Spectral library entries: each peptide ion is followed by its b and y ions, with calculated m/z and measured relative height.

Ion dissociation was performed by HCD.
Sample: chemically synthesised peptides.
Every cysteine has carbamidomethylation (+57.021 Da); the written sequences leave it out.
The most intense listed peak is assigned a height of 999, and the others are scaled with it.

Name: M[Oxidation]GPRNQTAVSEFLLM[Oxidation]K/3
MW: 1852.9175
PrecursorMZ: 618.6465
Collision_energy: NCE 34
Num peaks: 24
147.113 397 y1
205.064 137 b2
286.634 27 b5++
294.148 862 y2
350.663 370 b6++
401.187 616 b7++
407.232 657 y3
436.706 410 b8++
458.218 68 b4
486.240 68 b9++
520.316 315 y4
529.756 41 b10++
667.385 534 y5
700.320 342 b6
796.427 274 y6
801.367 287 b7
825.438 41 y14++
872.404 999 b8
883.459 917 y7
971.473 150 b9
982.528 315 y8
1053.565 123 y9
1058.505 41 b10
1187.547 82 b11

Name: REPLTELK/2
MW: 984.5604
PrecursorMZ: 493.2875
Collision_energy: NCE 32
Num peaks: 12
147.113 350 y1
260.197 333 y2
286.151 67 b2
299.171 17 b5++
383.204 33 b3
389.239 33 y3
490.287 33 y4
496.288 117 b4
597.336 166 b5
700.424 33 y6
726.378 999 b6
839.462 266 b7

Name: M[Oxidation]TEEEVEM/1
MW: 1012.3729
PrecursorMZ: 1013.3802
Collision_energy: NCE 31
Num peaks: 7
249.090 999 b2
279.101 50 y2
378.133 490 b3
378.169 40 y3
507.176 579 b4
636.218 759 b5
735.287 180 b6

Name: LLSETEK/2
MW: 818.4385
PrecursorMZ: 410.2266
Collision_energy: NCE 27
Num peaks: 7
147.113 30 y1
227.175 140 b2
276.155 30 y2
377.203 90 y3
506.246 30 y4
593.278 999 y5
706.362 300 y6

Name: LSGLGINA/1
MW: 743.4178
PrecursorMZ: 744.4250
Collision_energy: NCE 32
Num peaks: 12
201.123 140 b2
204.098 599 y2
258.145 460 b3
317.182 100 y3
371.229 170 b4
374.203 80 y4
428.250 999 b5
487.287 60 y5
541.334 250 b6
544.309 80 y6
631.341 50 y7
655.377 90 b7

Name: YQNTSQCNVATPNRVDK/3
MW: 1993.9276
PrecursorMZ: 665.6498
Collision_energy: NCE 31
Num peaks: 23
147.113 40 y1
262.140 40 y2
292.129 370 b2
364.706 70 y6++
406.172 60 b3
415.230 40 y7++
450.749 40 y8++
507.220 30 b4
631.352 10 y5
637.320 80 y11++
701.349 70 y12++
722.310 10 b6
728.405 430 y6
744.865 260 y13++
795.389 240 y14++
829.453 240 y7
852.410 999 y15++
900.490 360 y8
916.439 70 y16++
996.384 30 b8
999.558 60 y9
1113.601 40 y10
1273.632 40 y11

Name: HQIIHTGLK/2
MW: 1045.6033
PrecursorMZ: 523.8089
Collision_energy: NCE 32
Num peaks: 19
147.113 589 y1
260.197 110 y2
266.125 689 b2
315.180 50 b5++
317.218 200 y3
365.703 130 b6++
379.209 220 b3
394.214 549 b7++
418.266 300 y4
450.756 240 b8++
455.279 40 y8++
492.293 290 b4
555.325 310 y5
629.352 130 b5
668.409 370 y6
781.493 999 y7
787.421 120 b7
900.505 100 b8
909.552 549 y8

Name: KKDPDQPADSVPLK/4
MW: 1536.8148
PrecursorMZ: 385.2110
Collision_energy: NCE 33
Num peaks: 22
129.102 480 b2++
147.113 539 y1
157.097 20 b4+++
179.128 270 y3++
257.197 40 b2
260.197 360 y2
292.656 40 b5++
356.685 120 b6++
357.250 999 y3
372.224 80 b3
405.211 100 b7++
440.730 110 b8++
456.318 30 y4
469.277 30 b4
498.243 180 b9++
541.759 90 b10++
543.350 30 y5
584.304 90 b5
658.377 30 y6
712.362 230 b6
880.452 30 b8
995.479 20 b9

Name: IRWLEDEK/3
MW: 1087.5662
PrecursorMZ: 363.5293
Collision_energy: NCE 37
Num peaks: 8
147.113 645 y1
270.192 999 b2
276.155 430 y2
391.182 184 y3
456.272 384 b3
520.225 169 y4
569.356 154 b4
633.309 61 y5

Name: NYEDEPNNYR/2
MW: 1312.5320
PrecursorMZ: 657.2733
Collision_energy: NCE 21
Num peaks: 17
175.119 50 y1
278.114 649 b2
332.164 20 y5++
338.182 80 y2
407.156 310 b3
452.225 30 y3
518.720 40 y8++
522.183 140 b4
566.268 30 y4
600.252 190 y9++
651.226 320 b5
663.321 999 y5
792.363 230 y6
907.390 589 y7
976.364 30 b8
1036.433 879 y8
1139.428 20 b9

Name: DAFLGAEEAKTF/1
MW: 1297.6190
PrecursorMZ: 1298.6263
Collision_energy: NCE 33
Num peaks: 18
187.071 110 b2
267.134 110 y2
334.140 999 b3
395.229 380 y3
447.224 280 b4
466.266 200 y4
504.245 330 b5
575.282 420 b6
595.309 100 y5
704.325 260 b7
724.351 110 y6
795.388 70 y7
833.368 270 b8
852.410 160 y8
904.405 120 b9
965.494 60 y9
1032.500 40 b10
1133.547 320 b11